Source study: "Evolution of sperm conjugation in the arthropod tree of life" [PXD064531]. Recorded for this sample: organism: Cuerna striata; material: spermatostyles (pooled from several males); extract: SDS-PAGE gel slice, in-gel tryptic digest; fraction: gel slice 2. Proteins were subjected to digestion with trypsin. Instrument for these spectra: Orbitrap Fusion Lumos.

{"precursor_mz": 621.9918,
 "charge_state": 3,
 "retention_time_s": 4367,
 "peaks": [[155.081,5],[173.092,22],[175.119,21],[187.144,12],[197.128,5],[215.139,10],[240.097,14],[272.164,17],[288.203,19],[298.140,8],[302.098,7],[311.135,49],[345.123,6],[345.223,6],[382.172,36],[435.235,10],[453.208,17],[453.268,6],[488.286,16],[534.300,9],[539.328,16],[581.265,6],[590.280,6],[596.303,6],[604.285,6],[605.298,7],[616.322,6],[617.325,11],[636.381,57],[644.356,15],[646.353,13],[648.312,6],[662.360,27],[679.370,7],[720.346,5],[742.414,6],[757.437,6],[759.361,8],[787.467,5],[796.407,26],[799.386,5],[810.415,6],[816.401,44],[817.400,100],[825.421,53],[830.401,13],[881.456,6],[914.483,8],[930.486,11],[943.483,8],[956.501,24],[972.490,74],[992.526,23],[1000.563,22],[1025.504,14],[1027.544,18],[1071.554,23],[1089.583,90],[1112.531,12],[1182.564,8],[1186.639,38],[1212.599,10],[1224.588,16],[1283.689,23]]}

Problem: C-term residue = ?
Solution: Arginine, R.

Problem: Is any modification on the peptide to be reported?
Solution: Yes. Present: cyclisation to pyroglutamate on the N-terminus and carbamidomethylation on C12.

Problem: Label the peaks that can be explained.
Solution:
- 175.119: y1
- 240.097: b2
- 311.135: b3
- 345.223: y3
- 382.172: b4
- 453.208: b5
- 488.286: int PPPPV
- 539.328: y5
- 581.265: b6
- 636.381: y6
- 648.312: int PPPPVC[Carbamidomethyl]
- 796.407: y7
- 992.526: y9
- 1089.583: y10
- 1186.639: y11
- 1283.689: y12

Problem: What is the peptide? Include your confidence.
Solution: [Gln->pyro-Glu]-QQAAAQPPPPVC[Carbamidomethyl]PPPVAR, 99%
Probably mixed in: TAVFYQVYPR, charge 2, m/z 622.33; its peaks: b2 173.092, y3 435.235, y4 534.300, y5 662.360, y6 825.421, y7 972.490, y8 1071.554